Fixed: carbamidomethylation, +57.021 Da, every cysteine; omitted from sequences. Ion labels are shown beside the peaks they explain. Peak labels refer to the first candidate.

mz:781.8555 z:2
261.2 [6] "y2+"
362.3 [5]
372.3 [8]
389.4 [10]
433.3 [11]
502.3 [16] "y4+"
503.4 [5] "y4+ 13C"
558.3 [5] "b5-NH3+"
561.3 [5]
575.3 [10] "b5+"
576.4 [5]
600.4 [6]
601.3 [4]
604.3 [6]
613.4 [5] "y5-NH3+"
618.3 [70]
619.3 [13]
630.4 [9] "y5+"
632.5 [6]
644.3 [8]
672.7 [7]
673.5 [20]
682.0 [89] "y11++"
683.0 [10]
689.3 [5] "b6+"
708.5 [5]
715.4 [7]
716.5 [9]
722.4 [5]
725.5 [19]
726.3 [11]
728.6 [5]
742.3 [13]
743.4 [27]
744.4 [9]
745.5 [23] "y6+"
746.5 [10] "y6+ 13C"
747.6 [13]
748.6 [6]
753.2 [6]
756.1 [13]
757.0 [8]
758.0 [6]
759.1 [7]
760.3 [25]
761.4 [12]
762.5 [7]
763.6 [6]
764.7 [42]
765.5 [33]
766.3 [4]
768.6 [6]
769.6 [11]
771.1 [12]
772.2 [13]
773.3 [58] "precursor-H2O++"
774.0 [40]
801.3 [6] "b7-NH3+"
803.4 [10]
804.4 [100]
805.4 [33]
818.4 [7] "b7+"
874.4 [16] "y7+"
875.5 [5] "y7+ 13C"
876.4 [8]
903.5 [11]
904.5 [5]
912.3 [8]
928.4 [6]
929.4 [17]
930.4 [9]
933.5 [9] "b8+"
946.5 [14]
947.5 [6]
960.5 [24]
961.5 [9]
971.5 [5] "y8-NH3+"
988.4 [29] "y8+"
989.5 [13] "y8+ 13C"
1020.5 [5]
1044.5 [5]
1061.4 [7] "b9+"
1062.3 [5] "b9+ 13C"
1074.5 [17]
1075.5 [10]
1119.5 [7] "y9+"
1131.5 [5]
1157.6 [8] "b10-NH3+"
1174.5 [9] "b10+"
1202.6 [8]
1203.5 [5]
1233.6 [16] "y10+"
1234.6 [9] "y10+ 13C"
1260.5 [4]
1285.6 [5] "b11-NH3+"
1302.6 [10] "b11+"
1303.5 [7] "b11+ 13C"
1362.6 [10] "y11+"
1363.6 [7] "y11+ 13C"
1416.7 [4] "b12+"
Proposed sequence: TVENMNEDQLQNK, almost certain, 99%
Molecular formula: C62H103N19O26S
Precursor mass error: -5.0 ppm
Share of listed intensity explained: 33%
Bond coverage: 11 of 12
Residues the ladder does not order: T1-V2

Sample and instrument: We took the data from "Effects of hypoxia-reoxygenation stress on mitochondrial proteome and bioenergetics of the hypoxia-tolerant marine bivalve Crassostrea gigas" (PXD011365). Derived from Magallana gigas. Conditions of this sample: material: gill mitochondria; extract: phosphoprotein-enriched mitochondrial proteins. Enzyme used for proteolysis: trypsin. Expect fragment mass errors of up to 0.5 m/z.